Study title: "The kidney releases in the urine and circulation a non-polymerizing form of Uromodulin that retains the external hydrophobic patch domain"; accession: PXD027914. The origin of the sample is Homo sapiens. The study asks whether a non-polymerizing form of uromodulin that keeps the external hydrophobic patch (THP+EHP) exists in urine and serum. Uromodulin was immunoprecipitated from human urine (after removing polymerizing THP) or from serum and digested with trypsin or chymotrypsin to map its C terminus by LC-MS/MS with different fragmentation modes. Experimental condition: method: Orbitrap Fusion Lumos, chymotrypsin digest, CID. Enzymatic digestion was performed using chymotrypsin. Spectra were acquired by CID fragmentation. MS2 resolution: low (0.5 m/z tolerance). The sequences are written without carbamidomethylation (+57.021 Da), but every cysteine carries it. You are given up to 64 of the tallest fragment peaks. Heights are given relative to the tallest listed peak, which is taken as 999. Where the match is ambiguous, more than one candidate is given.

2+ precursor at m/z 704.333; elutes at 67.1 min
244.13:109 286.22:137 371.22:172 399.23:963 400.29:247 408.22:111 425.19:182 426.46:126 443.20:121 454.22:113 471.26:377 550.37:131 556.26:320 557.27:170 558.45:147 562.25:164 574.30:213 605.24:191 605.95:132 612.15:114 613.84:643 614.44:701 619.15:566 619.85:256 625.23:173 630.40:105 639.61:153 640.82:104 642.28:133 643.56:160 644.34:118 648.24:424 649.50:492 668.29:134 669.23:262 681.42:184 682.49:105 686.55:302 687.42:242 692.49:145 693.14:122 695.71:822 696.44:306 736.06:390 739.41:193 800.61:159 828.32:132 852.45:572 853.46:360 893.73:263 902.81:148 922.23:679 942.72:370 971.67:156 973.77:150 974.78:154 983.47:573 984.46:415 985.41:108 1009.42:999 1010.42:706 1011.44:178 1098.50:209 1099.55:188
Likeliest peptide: REIPENLMDQY
Probability correct: 99%
Other contenders: none close
Molecular formula: C60H94N16O21S
Calculated mass: 1406.6500 Da
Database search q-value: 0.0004
From protein: Aminopeptidase N (ANPEP, P15144)
Interpreted peaks: 425.19 [y3], 556.26 [y4], 669.23 [y5], 1009.42 [y8], 286.22 [b2], 399.23 [b3], 625.23 [b5], 739.41 [b6], 852.45 [b7], 983.47 [b8], 1098.50 [b9], 613.84 [b10++], 371.22 [a3], 695.71 [precursor-H2O++], 400.29 [b3 isotope], 853.46 [b7 isotope], 984.46 [b8 isotope], 1010.42 [y8 isotope]